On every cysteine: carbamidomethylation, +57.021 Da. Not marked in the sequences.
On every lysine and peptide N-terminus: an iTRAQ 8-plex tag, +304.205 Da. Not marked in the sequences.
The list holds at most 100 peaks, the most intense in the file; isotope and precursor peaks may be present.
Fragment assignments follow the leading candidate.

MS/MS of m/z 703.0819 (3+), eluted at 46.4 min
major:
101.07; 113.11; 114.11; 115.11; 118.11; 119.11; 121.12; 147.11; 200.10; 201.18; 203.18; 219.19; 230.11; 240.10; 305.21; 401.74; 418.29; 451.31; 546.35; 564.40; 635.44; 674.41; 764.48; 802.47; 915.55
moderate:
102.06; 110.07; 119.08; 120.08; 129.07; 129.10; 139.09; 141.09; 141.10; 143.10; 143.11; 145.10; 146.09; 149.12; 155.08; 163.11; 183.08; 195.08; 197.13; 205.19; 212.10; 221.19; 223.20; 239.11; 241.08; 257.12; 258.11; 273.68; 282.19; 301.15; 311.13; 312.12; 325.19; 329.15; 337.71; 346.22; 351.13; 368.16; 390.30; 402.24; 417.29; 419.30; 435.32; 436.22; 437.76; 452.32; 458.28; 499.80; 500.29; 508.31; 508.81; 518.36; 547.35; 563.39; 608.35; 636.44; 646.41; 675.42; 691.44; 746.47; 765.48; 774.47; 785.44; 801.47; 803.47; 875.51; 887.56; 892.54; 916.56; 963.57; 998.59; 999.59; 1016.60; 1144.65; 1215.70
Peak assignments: 101.07 = Q immonium; 102.06 = E immonium; 113.11 = tag reporter; 114.11 = tag reporter; 115.11 = tag reporter; 118.11 = tag reporter; 119.11 = tag reporter; 121.12 = tag reporter; 200.10 = internal-QA; 212.10 = internal-TQ-18; 230.11 = internal-TQ; 240.10 = internal-QE-18; 257.12 = internal-QQ; 258.11 = internal-QE; 301.15 = internal-TQA; 305.21 = tag ion; 311.13 = internal-AQE-18; 329.15 = internal-AQE; 390.30 = a1; 418.29 = b1; 419.30 = b1 M+1; 437.76 = y5-18^2; 451.31 = y1; 452.32 = y1 M+1; 518.36 = a2; 546.35 = b2; 547.35 = b2 M+1; 564.40 = y2; 635.44 = y3; 636.44 = y3 M+1; 646.41 = a3; 674.41 = b3; 675.42 = b3 M+1; 746.47 = y4-18; 764.48 = y4; 765.48 = y4 M+1; 774.47 = a4; 785.44 = b4-17; 802.47 = b4; 803.47 = b4 M+1; 875.51 = y5-17; 887.56 = a5; 892.54 = y5; 915.55 = b5; 916.56 = b5 M+1; 963.57 = y6; 998.59 = b6-18; 999.59 = b6-18 M+1; 1016.60 = b6; 1144.65 = b7; 1215.70 = b8
Potential peptides: {"LQQQLTQAQEALK": "99%"}
Molecular formula: C78[13C]14H159N25[15N]2O28
Monoisotopic mass: 2106.2258 Da
Mass error: -0.9 ppm
Bond coverage: 12 of 12
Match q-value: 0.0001
Measured neutral mass: 2106.224 Da

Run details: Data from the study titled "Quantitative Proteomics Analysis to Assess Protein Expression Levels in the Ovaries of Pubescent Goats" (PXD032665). Organism(s): Capra hircus. Sample details: strain: Anhui white goat; material: ovary; itraq mix: prepubertal and pubertal ovaries. Proteins were digested with trypsin. Instrument | Q Exactive HF.